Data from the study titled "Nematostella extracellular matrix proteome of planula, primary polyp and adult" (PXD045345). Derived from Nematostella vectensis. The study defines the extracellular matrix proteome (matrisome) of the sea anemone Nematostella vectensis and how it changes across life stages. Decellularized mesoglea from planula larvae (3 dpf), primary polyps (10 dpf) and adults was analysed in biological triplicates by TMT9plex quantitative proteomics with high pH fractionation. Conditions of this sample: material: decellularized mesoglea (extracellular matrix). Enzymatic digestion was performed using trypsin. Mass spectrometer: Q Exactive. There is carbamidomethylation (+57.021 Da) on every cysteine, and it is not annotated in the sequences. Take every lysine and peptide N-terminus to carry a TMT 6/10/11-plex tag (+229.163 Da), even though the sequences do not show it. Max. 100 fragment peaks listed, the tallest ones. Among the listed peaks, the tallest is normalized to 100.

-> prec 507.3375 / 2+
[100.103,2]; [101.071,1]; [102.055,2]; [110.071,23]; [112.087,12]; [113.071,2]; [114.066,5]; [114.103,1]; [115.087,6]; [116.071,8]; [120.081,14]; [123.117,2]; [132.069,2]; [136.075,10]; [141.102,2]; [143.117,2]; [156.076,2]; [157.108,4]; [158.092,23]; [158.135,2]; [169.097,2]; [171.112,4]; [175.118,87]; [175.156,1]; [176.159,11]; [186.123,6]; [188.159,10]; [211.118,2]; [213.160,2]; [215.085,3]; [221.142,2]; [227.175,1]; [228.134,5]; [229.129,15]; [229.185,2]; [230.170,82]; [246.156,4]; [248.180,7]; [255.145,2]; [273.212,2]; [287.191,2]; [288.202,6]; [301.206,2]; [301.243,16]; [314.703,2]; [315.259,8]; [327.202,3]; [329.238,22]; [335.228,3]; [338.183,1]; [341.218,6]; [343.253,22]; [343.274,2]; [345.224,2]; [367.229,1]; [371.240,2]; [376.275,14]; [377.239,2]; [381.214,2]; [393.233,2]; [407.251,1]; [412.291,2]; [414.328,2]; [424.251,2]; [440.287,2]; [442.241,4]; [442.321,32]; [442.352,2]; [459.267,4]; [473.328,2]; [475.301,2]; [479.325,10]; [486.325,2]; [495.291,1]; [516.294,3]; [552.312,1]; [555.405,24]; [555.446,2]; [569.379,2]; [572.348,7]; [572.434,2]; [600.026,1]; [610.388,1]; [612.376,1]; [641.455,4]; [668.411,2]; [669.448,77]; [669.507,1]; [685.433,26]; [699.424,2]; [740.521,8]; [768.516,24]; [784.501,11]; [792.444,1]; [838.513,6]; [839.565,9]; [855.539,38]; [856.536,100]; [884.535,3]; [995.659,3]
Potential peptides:
  VLLNVAR (prob. 99%)
Modified residues: only the fixed ones; Formula: C43[13C]4H85N12[15N]O11; Theoretical neutral mass: 1012.6596 Da; Intensity explained: 55%; Bonds covered: 6 of 6; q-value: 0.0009; Residues whose order the peaks leave open: none
Ions assigned:
175.118	y1
246.156	y2
345.224	y3
459.267	y4
572.348	y5
685.433	y6
329.238	b1
442.321	b2
555.405	b3
669.448	b4
768.516	b5
157.108	y1-H2O
158.092	y1-NH3
229.129	y2-NH3
442.241	y4-NH3
668.411	y6-NH3
301.243	a1
414.328	a2
641.455	a4
740.521	a5
143.117	int. VA-CO
171.112	int. VA
227.175	int. LL
228.134	int. LN
327.202	int. LNV
341.218	int. LLN
440.287	int. LLNV
112.087	imm(R-NH3)
230.170	tag ion